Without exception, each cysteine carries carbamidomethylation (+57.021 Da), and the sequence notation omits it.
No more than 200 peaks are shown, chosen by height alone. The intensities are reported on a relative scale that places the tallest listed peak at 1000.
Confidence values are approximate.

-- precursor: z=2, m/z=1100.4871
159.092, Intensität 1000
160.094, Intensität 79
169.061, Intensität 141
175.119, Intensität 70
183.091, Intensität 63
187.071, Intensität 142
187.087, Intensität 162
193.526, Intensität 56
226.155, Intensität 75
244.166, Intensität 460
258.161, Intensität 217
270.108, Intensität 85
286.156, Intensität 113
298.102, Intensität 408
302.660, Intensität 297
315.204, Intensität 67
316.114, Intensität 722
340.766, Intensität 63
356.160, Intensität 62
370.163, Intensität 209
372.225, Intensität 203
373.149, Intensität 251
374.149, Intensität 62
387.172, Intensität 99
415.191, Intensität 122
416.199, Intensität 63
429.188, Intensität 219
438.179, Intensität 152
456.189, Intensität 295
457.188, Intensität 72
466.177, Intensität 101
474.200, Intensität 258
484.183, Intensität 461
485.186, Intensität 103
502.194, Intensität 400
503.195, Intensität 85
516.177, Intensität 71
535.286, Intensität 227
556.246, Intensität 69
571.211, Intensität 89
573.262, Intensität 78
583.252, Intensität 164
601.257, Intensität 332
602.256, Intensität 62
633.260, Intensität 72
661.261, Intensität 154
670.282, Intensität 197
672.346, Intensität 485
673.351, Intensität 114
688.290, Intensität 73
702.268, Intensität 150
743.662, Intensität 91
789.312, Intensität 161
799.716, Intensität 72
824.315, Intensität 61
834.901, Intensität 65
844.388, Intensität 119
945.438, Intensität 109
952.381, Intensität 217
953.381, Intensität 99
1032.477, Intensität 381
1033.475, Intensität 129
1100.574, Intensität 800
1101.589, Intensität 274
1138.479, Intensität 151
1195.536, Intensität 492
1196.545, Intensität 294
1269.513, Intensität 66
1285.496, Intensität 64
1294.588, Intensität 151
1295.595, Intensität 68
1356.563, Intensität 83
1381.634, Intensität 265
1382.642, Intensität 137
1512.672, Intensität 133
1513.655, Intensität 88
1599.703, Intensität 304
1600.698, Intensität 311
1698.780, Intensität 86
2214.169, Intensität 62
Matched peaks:
y2+ +PK: 244.166
y3+ +A: 315.204
y4+ +G: 372.225
y5+ +Y: 535.286
y6+ +H: 672.346
y8+ +GD: 844.388
y9+ +T: 945.438
y10+ +S: 1032.477
y11+ +Y: 1195.536
y12+ +V: 1294.588
y13+ +S: 1381.634
y14+ +M: 1512.672
y15+ +S: 1599.703
y16+ +V: 1698.780
b2+ +EG: 187.071
b3+ +E: 316.114
b4+ +W: 502.194
b5+ +V: 601.257
b6+ +S: 688.290
b12+: 1356.563
y2-H2O+: 226.155
b2-H2O+: 169.061
b3-H2O+: 298.102
b4-H2O+: 484.183
b5-H2O+: 583.252
b6-H2O+: 670.282
a4+: 474.200
a5+: 573.262
WV-CO internal: 258.161
WV internal: 286.156
GEW internal: 373.149
HYGA internal: 429.188
Imm-W: 159.092
Imm-W isotope: 160.094
b4-H2O+ isotope: 485.186
b4+ isotope: 503.195
b5+ isotope: 602.256
y6+ isotope: 673.351
y10+ isotope: 1033.475
y11+ isotope: 1196.545
y12+ isotope: 1295.595
y13+ isotope: 1382.642
y15+ isotope: 1600.698
Peptide call: EGEWVSMSVYSTGDHYGAPK 0.99
Elemental formula: C97H138N24O33S
Precursor mass error: +0.8 ppm
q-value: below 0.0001
Neutral mass: 2198.960 Da

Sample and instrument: The specimen is from Echinococcus multilocularis. The digestion used trypsin. Fragmentation: HCD.